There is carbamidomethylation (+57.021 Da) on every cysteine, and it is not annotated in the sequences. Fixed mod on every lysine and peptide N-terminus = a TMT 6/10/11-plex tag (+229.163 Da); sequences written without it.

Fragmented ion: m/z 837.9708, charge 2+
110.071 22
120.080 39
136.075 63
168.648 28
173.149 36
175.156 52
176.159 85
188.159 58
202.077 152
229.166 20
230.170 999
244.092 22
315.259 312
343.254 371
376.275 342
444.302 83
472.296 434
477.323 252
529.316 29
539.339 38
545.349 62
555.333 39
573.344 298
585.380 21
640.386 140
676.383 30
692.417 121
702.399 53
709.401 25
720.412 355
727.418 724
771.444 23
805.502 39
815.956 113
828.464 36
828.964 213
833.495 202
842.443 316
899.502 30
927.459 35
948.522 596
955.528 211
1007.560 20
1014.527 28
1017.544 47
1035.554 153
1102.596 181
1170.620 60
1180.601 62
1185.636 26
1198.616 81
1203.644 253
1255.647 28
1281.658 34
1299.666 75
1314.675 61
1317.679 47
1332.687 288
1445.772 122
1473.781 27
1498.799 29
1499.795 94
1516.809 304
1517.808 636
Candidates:
1) IETFIDSYTK (high, 99%)
Mods: only the fixed ones
Chemical formula: C72[13C]8H125N13[15N]2O23
Monoisotopic mass: 1673.9282 Da
Share of listed intensity explained: 78%
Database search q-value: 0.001
Interpreted peaks: 120.080 (immonium F) | 136.075 (immonium Y) | 230.170 (tag ion) | 315.259 (a1) | 343.254 (b1) | 376.275 (y1) | 444.302 (a2) | 472.296 (b2) | 477.323 (y2) | 545.349 (a3) | 555.333 (b3-H2O) | 573.344 (b3) | 640.386 (y3) | 692.417 (a4) | 702.399 (b4-H2O) | 709.401 (y4-H2O) | 720.412 (b4) | 727.418 (y4) | 805.502 (a5) | 828.964 (parent-H2O++) | 833.495 (b5) | 842.443 (y5) | 948.522 (b6) | 955.528 (y6) | 1007.560 (a7) | 1017.544 (b7-H2O) | 1035.554 (b7) | 1102.596 (y7) | 1170.620 (a8) | 1180.601 (b8-H2O) | 1185.636 (y8-H2O) | 1198.616 (b8) | 1203.644 (y8) | 1281.658 (b9-H2O) | 1299.666 (b9) | 1314.675 (y9-H2O) | 1332.687 (y9)

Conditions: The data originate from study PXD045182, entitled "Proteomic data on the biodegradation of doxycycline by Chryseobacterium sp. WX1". Organism(s): Chryseobacterium sp. P567. The sample: strain: WX1; material: cells; time: 24 h; medium: doxycycline degradation medium. The digesting enzyme was trypsin. Spectra were recorded on Orbitrap Exploris 480 using HCD fragmentation.